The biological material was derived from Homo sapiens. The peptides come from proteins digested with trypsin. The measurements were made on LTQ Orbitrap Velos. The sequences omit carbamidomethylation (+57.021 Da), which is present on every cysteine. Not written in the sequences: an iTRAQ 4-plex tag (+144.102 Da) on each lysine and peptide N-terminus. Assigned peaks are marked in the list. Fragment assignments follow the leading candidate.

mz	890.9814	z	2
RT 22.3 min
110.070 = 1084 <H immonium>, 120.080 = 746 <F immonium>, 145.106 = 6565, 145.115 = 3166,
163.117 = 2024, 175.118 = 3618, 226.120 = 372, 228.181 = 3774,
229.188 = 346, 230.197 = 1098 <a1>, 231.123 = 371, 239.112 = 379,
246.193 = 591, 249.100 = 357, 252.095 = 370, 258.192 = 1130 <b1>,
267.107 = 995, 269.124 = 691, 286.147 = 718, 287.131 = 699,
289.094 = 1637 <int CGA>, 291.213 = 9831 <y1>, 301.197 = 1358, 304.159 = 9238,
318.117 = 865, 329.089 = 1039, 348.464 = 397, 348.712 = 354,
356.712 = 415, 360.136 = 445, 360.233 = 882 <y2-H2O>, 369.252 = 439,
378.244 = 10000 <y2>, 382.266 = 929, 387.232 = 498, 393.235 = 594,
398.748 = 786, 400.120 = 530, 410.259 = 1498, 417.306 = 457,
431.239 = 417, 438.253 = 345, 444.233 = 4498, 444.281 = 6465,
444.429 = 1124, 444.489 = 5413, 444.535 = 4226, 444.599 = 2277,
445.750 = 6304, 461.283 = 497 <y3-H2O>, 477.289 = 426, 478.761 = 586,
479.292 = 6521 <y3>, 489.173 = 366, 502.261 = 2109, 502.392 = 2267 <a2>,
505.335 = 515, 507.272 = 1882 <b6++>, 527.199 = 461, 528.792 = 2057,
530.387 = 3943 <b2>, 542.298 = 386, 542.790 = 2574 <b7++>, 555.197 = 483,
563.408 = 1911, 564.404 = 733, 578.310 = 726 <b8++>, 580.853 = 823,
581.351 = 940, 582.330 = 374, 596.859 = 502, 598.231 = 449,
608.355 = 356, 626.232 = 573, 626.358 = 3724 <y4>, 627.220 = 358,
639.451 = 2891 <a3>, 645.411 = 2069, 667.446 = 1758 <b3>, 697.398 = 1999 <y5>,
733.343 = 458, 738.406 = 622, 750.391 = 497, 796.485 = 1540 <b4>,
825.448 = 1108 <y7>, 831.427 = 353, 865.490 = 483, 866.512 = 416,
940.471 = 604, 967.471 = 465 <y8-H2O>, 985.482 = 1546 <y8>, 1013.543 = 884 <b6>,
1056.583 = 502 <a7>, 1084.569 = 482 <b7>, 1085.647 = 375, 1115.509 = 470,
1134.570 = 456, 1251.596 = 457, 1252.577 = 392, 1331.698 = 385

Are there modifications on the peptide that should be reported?
No, there is none to report.

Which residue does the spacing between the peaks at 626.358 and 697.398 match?
The gap amounts to 71.040; the matching residue is alanine (A) at residue mass 71.037.

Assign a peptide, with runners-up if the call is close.
LKHECGAAFTSK
Match confidence: fairly confident, 90%

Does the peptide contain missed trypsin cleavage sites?
Missed cleavages: 1; C-terminal to K2.

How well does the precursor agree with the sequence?
Calc. m/z 890.9906, error -10.4 ppm.

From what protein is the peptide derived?
Cullin-4A (CUL4A, Q13619), residues 479 to 490 (shared; other genes: 1).